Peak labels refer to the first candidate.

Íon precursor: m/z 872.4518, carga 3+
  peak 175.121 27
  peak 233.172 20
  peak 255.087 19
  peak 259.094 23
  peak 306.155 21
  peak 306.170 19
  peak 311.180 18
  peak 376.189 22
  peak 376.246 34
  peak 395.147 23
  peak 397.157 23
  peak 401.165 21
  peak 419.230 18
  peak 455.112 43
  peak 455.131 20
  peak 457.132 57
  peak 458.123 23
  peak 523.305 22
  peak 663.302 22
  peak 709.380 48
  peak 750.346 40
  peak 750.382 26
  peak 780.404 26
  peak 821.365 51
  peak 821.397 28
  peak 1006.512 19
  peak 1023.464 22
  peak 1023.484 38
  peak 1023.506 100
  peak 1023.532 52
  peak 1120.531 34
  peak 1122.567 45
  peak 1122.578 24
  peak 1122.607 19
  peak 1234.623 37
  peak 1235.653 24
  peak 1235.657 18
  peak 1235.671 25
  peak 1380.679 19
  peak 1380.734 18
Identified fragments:
| m/z | ion |
|---|---|
| 175.121 | y1 |
| 306.155 | y2 |
| 663.302 | y5 |
| 750.346 | y6 |
| 821.397 | y7 |
| 1120.531 | y10 |
| 1380.679 | y12 |
| 376.246 | b1 |
| 709.380 | b4 |
| 780.404 | b5 |
| 1023.506 | b8 |
| 1122.578 | b9 |
| 1235.657 | b10 |
| 376.189 | int. FID |
Likeliest peptide: [iTRAQ8plex]-AFADAGADVLFIDALASVEEMR (99%)
Modified residues: an iTRAQ 8-plex tag on the N-terminus
Formula: C109[13C]7H183N28[15N]O37S
Mass error: +3.1 ppm
Intensity explained: 39%
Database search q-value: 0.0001
Taxon: Arachis hypogaea

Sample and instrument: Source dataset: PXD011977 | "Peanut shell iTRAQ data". Taxonomy: Arachis hypogaea. Experimental condition: run type: fraction series; material: shell; extract: high-pH reversed-phase peptide fraction; itraq channels: mixed treatment conditions. Digestion: trypsin. Analysis was carried out on TripleTOF 5600.